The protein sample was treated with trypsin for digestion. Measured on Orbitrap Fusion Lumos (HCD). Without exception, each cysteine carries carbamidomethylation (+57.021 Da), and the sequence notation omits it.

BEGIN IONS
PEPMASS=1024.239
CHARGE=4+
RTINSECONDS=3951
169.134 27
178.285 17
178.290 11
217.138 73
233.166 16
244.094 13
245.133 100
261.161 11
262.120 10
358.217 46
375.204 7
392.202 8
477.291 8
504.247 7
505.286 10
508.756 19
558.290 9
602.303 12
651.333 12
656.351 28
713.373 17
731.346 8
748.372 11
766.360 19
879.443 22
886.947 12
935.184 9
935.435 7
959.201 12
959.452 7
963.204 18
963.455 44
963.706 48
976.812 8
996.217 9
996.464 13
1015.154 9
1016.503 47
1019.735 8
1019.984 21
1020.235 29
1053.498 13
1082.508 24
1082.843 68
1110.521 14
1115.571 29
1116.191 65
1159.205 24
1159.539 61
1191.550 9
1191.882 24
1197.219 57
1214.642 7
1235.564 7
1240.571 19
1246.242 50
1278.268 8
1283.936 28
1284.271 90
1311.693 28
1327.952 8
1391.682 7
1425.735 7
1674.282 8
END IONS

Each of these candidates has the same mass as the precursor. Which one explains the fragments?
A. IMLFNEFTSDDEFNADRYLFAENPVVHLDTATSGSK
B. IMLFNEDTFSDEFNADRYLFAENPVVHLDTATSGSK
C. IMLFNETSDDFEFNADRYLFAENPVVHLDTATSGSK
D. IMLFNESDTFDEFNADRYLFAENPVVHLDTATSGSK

Answer C: IMLFNETSDDFEFNADRYLFAENPVVHLDTATSGSK.

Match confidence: near certain
Assignments: 651.333 = y7, 766.360 = y8, 879.443 = y9, 1016.503 = y10, 508.756 = y10^2, 1115.571 = y11, 558.290 = y11^2, 1214.642 = y12, 1311.693 = y13, 656.351 = y13^2, 1425.735 = y14, 713.373 = y14^2, 886.947 = y17^2, 976.812 = y26^3, 1015.154 = y27^3, 1053.498 = y28^3, 1082.508 = y29^3, 1116.191 = y30^3, 1159.205 = y31^3, 1197.219 = y32^3, 1246.242 = y33^3, 1283.936 = y34^3, 963.204 = y34^4, 245.133 = b2, 358.217 = b3, 505.286 = b4, 748.372 = b6, 602.303 = b5-NH3, 731.346 = b6-NH3, 217.138 = a2, 477.291 = a4, 1019.735 = p-H2O^4, 1019.984 = p-NH3^4, 233.166 = LF-CO internal, 244.094 = NE internal, 261.161 = LF internal, 262.120 = FN internal, 375.204 = LFN internal, 392.202 = MLF internal, 504.247 = LFNE internal, 963.455 = y34^4 13C, 963.706 = y34^4 13C2, 1020.235 = p-NH3^4 13C, 1082.843 = y29^3 13C, 1159.539 = y31^3 13C, 1284.271 = y34^3 13C